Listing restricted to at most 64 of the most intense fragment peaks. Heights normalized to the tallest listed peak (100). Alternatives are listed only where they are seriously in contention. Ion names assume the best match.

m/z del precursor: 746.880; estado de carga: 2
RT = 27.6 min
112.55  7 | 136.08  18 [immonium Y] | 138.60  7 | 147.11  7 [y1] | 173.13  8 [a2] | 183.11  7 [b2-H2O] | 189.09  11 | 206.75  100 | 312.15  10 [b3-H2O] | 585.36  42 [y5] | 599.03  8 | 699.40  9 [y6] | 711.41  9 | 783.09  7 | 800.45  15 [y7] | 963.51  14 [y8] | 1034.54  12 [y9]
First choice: ISEEAYTNPEIVK
Match probability: 99%
Alternative assignments: n/a
Modifications: none
Share of listed intensity explained: 49%
Bond coverage: 6 of 12
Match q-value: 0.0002
Species: Pyrococcus furiosus
Order taken from the database: I1-E4, P9-V12

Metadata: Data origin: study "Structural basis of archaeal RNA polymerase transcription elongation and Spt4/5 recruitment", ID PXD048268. The sample comes from Pyrococcus furiosus. Sample conditions: strain: HisOnly; material: His-tag affinity eluate from cell lysate; genotype: plasmid expressing 6xHis-tag only; treatment: pulldown bait: His-tag only (control); time: 12 hours growth; medium: half-strength SME with yeast extract, peptone, pyruvate; setting: 95 °C, anaerobic. Protease used: trypsin. Spectrometer: Q Exactive HF.